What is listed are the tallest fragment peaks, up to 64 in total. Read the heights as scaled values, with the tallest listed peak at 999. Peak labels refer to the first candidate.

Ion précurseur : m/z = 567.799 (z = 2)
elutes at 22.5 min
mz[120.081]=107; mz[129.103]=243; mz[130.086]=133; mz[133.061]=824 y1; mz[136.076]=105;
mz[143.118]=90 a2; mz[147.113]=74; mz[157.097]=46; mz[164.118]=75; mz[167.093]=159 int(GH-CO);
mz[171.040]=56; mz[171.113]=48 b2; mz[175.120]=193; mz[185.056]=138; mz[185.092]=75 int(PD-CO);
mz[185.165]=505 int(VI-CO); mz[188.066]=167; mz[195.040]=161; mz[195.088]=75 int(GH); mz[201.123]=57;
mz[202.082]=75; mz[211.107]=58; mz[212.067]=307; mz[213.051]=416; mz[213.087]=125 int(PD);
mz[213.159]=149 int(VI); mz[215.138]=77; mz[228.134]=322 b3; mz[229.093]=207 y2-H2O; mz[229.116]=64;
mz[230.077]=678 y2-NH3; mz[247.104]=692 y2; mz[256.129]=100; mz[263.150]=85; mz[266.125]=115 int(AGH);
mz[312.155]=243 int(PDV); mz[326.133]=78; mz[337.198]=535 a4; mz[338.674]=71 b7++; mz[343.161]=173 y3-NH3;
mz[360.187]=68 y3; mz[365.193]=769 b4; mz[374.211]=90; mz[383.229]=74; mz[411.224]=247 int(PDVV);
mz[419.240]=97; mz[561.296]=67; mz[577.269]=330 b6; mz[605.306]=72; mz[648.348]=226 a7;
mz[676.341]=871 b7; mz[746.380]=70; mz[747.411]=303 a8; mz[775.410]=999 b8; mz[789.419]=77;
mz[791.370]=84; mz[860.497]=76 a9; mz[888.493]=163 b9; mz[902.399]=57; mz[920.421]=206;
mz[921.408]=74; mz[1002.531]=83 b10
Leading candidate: VAGHPDVVINN, 0.99
Mods: none
Bond coverage: 8 of 10
Source protein: 2,4-dienoyl-CoA reductase [(3E)-enoyl-CoA-producing], mitochondrial (Decr1, Q9CQ62)
Protein positions: 134-144
Precursor neutral mass: 1133.583 Da
Specificity: one end was not made by the enzyme
Stretches of unproven order: V1-A2, P5-D6

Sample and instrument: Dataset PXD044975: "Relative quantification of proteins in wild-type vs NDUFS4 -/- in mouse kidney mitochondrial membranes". Species of origin: Mus musculus. Recorded for this sample: material: kidney mitochondrial membranes; genotype: Ndufs4 knockout (-/-); health: Leigh syndrome model; time: age 4-5 weeks. Digestion protease: trypsin. Precursors were fragmented using HCD; instrument: Q Exactive HF.